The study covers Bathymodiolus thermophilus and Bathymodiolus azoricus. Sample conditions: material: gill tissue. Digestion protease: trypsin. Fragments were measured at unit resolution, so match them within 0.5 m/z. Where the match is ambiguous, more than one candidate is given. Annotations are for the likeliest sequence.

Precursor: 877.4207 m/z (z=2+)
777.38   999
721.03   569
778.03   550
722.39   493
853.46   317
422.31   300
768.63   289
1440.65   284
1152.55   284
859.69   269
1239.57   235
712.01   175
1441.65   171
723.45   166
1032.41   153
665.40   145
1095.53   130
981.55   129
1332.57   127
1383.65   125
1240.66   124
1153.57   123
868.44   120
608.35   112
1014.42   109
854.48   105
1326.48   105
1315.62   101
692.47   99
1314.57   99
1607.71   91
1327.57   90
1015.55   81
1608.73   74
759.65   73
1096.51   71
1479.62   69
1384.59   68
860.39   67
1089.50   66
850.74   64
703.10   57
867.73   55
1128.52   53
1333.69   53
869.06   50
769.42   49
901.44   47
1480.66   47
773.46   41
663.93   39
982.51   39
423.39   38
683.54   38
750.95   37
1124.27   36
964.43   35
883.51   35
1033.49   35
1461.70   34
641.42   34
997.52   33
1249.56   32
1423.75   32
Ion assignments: 422.31 y3 | 423.39 y3+i | 608.35 y4 | 641.42 b8-H2O | 663.93 y12(2+) | 665.40 y5 | 692.47 y13(2+) | 712.01 y14-H2O(2+) | 721.03 y14(2+) | 722.39 y6 | 723.45 y6+i | 768.63 y15-H2O(2+) | 773.46 b9 | 777.38 y15(2+) | 853.46 y7 | 854.48 y7+i | 868.44 precursor-H2O(2+) | 883.51 b10-H2O | 901.44 b10 | 964.43 y8-NH3 | 981.55 y8 | 982.51 y8+i | 1014.42 b11-H2O | 1015.55 b11-H2O+i | 1032.41 b11 | 1033.49 b11+i | 1089.50 b12 | 1095.53 y9 | 1096.51 y9+i | 1128.52 b13-H2O | 1152.55 y10 | 1153.57 y10+i | 1239.57 y11 | 1240.66 y11+i | 1314.57 b14-H2O | 1315.62 b14-NH3 | 1326.48 y12 | 1327.57 y12+i | 1332.57 b14 | 1333.69 b14+i | 1383.65 y13 | 1384.59 y13+i | 1423.75 y14-NH3 | 1440.65 y14 | 1441.65 y14+i | 1461.70 b15-H2O | 1479.62 b15 | 1480.66 b15+i | 1607.71 b16 | 1608.73 b16+i
Top hit: SIIGGSSGNQMGGWFQK (99%)
Elemental formula: C76H116N22O24S; Precursor mass error: +0.9 ppm; Share of listed intensity explained: 84%; Bonds covered: 15 of 16; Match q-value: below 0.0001; Observed mass: 1752.827 Da; Order not fixed by the main ion series: S1-I2